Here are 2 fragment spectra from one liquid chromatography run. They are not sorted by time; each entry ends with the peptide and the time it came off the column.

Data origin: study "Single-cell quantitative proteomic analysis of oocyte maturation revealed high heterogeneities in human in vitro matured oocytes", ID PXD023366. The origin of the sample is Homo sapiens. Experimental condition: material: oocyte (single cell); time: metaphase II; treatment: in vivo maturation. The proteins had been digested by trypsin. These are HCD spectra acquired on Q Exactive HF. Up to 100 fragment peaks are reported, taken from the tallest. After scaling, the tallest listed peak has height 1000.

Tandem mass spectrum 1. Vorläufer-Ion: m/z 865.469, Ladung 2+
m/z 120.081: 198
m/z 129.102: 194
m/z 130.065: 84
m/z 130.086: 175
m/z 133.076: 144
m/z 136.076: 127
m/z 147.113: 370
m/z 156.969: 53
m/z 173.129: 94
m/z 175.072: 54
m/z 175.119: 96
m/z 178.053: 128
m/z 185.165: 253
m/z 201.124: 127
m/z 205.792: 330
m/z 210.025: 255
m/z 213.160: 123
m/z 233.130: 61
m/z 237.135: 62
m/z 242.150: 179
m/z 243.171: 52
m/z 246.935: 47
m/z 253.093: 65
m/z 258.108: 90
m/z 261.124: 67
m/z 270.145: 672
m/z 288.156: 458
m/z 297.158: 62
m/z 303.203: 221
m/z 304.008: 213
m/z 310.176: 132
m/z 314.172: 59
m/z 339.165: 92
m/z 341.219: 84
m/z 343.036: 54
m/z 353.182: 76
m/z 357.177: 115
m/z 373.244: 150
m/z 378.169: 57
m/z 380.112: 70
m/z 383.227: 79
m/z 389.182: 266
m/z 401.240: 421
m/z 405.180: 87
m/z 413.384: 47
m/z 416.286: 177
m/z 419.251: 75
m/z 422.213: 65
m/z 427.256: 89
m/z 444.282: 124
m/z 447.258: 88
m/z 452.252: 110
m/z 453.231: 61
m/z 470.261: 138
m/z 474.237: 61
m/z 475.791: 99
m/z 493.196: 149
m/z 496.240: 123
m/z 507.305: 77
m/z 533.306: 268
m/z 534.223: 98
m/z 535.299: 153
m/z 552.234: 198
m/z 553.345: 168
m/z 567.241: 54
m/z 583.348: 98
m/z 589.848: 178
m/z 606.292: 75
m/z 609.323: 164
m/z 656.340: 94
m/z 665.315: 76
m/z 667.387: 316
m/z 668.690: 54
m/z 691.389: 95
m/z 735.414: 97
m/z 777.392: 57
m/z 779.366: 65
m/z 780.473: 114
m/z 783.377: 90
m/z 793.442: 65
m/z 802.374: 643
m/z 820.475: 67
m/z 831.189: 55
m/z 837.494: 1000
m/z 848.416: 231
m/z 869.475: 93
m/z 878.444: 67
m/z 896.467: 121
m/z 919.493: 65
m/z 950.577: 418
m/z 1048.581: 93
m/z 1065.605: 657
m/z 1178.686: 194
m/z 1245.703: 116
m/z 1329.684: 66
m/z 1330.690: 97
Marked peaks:
147.113,y1
303.203,y3
416.286,y4
553.345,y5
667.387,y6
780.473,y7
837.494,y8
419.251,y8²⁺
950.577,y9
475.791,y9²⁺
1065.605,y10
533.306,y10²⁺
1178.686,y11
589.848,y11²⁺
1329.684,y12
175.072,b2
288.156,b3
401.240,b4
552.234,b5
665.315,b6
129.102,y1-H2O
130.086,y1-NH3
820.475,y8-NH3
1048.581,y10-NH3
656.340,y12-H2O²⁺
270.145,b3-H2O
383.227,b4-H2O
534.223,b5-H2O
373.244,a4
173.129,internal SL-CO
201.124,internal SL
378.169,internal LLC[Trioxidation]
380.112,internal C[Trioxidation]LD
422.213,internal GLNH
493.196,internal LC[Trioxidation]LD
1330.690,y12 iso1
Proposed peptide: SSLLC[Trioxidation]LDLGLNHIGVK
Match probability: 0.90
Recorded at 77.9 min

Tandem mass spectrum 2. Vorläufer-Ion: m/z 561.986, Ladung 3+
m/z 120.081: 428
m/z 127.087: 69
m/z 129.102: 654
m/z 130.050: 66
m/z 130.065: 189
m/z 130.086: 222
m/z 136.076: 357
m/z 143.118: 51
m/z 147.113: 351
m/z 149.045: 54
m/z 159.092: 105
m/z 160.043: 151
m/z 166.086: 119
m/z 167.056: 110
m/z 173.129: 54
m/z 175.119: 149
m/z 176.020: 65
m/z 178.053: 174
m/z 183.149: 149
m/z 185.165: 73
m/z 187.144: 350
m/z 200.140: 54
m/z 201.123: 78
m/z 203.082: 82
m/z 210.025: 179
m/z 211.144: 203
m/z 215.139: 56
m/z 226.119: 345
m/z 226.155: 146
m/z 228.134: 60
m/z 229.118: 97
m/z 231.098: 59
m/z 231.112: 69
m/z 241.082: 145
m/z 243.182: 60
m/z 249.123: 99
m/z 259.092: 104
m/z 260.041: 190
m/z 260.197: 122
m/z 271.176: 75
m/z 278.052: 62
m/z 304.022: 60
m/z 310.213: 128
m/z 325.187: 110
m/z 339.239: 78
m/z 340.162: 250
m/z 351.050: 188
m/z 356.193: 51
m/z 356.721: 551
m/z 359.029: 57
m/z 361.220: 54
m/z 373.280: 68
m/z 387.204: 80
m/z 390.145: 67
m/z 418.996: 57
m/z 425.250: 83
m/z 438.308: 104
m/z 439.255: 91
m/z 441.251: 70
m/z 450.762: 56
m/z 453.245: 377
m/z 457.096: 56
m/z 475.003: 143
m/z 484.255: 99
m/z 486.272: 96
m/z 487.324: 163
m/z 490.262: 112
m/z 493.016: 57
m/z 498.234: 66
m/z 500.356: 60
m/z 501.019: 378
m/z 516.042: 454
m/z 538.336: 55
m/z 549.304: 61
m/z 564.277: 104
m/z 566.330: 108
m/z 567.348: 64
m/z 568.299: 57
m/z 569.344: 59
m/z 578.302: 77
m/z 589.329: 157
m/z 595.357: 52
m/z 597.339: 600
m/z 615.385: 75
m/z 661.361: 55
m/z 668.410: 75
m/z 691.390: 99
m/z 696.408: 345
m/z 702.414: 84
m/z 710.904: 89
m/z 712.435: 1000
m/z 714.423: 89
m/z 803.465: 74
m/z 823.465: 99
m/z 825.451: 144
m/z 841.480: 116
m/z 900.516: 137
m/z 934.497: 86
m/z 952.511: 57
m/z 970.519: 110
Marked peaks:
147.113,y1
260.197,y2
373.280,y3
187.144,y3²⁺
487.324,y4
615.385,y5
712.435,y6
356.721,y6²⁺
841.480,y7
970.519,y8
714.423,b6
129.102,y1-H2O
130.086,y1-NH3
823.465,y7-H2O
952.511,y8-H2O
387.204,b3-H2O
484.255,b4-H2O
597.339,b5-H2O
696.408,b6-H2O
825.451,b7-H2O
249.123,a2
310.213,internal PLV
339.239,internal KPL
340.162,internal PQN
356.193,internal QNL
438.308,internal KPLV
439.255,internal PLVE
453.245,internal PQNL
566.330,internal PQNLI
568.299,internal PLVEE
120.081,immonium F
Proposed peptide: EFKPLVEEPQNLIK
Match probability: 0.99
Recorded at 43.4 min